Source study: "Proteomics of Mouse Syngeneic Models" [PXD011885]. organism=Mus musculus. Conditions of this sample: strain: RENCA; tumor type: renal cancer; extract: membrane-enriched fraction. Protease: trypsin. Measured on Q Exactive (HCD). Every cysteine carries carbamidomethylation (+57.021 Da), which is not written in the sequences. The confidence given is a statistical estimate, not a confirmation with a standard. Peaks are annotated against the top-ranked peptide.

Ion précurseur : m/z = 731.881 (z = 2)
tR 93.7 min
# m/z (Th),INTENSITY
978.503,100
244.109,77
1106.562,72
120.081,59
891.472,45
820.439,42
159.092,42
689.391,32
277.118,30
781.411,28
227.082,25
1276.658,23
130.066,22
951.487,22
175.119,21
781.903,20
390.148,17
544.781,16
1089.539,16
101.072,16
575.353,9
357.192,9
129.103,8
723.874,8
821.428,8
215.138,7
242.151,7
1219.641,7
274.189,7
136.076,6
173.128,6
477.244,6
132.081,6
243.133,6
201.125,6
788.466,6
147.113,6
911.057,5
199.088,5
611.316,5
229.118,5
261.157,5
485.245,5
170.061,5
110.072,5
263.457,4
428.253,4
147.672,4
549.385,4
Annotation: 101.072: immonium Q | 159.092: immonium W | 173.128: int. SI-CO | 175.119: y1 | 201.125: int. SI | 242.151: int. IQ | 244.109: b2 | 274.189: y2 | 357.192: b3 | 485.245: b4 | 544.781: y10-H2O 2+ | 575.353: y5 | 689.391: y6 | 820.439: y7 | 891.472: y8 | 978.503: y9 | 1089.539: y10-NH3 | 1106.562: y10 | 1219.641: y11 | 1276.658: y12
What it could be: {"WGIQSAMNTSIVR": "99%"}
PTMs: none
Molecular formula: C63H103N19O19S
Calculated monoisotopic mass: 1461.7398 Da
Intensity explained: 62%
Bonds covered: 10 of 12
From protein: DnaJ homolog subfamily C member 11 (Dnajc11, Q5U458)
Organism: Mus musculus
Observed mass: 1461.747 Da
Order not fixed by the main ion series: T9-I11